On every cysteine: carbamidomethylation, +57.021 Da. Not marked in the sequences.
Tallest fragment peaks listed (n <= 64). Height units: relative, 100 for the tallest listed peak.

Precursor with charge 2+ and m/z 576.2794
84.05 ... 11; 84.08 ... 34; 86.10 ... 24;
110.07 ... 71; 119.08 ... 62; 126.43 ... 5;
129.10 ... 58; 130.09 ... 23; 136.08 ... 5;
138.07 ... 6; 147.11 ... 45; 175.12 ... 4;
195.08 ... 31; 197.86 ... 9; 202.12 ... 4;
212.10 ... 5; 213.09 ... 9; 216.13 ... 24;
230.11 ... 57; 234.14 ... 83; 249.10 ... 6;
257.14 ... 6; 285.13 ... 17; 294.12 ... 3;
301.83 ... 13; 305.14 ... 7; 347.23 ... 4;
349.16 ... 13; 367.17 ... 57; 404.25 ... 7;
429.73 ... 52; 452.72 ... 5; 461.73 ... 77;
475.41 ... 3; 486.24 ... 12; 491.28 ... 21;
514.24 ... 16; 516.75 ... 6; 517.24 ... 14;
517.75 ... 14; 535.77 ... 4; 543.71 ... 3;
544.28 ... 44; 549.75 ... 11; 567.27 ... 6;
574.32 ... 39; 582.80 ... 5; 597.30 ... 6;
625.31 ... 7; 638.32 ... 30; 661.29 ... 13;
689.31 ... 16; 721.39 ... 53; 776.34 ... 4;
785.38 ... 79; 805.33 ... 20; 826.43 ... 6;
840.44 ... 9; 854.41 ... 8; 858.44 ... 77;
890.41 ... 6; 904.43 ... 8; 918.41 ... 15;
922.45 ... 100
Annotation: 922.45 = y8+ | 234.14 = y2+ | 785.38 = y7+ | 461.73 = y8++ | 858.44 = y8-CH4SO+ | 110.07 = imm H | 129.10 = y1-H2O+ | 230.11 = b2+ | 367.17 = b3+ | 721.39 = y7-CH4SO+ | 429.73 = y8-CH4SO++ | 147.11 = y1+ | 544.28 = p-CH4SO++ | 574.32 = y6-CH4SO+ | 84.08 = imm K-NH3 | 638.32 = y6+ | 86.10 = imm L/I | 216.13 = y2-H2O+ | 130.09 = y1-NH3+ | 491.28 = y5+ | 805.33 = b7+ | 285.13 = int(HF) | 514.24 = b4+ | 918.41 = b8+ | 517.24 = y9-NH3++ | 349.16 = b3-H2O+ | 486.24 = a4+ | 84.05 = imm Q-NH3 | 213.09 = b2-NH3+ | 904.43 = y8-H2O+ | 854.41 = b8-CH4SO+ | 404.25 = y4+ | 516.75 = y9-H2O++ | 257.14 = int(HF-CO) | 567.27 = p-H2O++ | 212.10 = b2-H2O+ | 452.72 = y8-H2O++ | 202.12 = a2+ | 347.23 = y3+
Candidates:
1) TQHFM(ox)SGISK [99%]
Elemental formula: C49H78N14O16S
Precursor error: +0.1 ppm
Intensity explained: 83%
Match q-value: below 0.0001
Residues the ladder does not order: T1-Q2

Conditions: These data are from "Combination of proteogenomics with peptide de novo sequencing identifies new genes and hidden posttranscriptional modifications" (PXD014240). The material is from Sordaria macrospora. Sample details: strain: R19027 (wild type); genotype: wild type; genome: PRJNA391581; material: mycelium; time: 7 days; medium: BMM liquid medium; method: trypsin digestion, pH 8. enzyme=trypsin.